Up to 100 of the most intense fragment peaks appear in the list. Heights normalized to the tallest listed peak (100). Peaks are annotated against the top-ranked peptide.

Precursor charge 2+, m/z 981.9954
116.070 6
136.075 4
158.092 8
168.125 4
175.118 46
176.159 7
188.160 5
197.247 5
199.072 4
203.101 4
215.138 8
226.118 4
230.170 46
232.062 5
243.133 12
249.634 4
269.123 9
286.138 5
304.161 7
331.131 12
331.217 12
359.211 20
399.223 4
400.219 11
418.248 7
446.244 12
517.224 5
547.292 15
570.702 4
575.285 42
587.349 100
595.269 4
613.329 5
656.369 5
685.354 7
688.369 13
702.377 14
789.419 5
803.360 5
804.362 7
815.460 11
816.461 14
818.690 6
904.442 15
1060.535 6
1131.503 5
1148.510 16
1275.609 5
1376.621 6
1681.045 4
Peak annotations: y1 +R 175.12; y2 +E 304.16; y5 +GIL 587.35; y6 +D 702.38; y7 +I 815.46; y11 1275.61; b1 +[+229.1629]-E 359.21; b2 +S 446.24; b3 +E 575.29; b4 +I 688.37; b5 +T 789.42; b6 +D 904.44; b8 +ED 1148.51; b10 +ID 1376.62; y1-NH3 158.09; y3-NH3 400.22; y6-NH3 685.35; a1 331.22; a2 418.25; a3 547.29; int. IT 215.14; int. EI 243.13; int. IDG 286.14; int. IDGI 399.22; intact tag 230.17
Peptide: [+229.1629]-ESEITDEDIDGILER
Probability correct: 0.90
Other possibilities: none close
Chemical formula: C79[13C]4H136N19[15N]O34; Precursor error: +6.6 ppm; Intensity explained: 76%; Cleavages seen: 11 of 14; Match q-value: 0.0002; Observed mass: 1961.976 Da

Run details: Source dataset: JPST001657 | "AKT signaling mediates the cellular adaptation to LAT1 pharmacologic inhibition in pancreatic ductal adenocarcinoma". The analysed material came from Homo sapiens. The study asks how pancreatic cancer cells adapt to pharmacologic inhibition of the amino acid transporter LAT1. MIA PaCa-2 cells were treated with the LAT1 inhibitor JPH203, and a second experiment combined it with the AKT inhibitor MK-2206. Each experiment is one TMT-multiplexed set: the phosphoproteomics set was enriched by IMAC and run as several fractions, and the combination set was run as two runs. Cell lysates digested, labelled with tandem mass tags, phosphopeptides enriched by immobilized metal affinity chromatography (stepwise elution fractions); LC-MS/MS on a Q Exactive with MS2-based TMT quantitation. Recorded for this sample: strain: MIA PaCa-2; material: cells. Digestion enzyme: trypsin. Spectra from Q Exactive.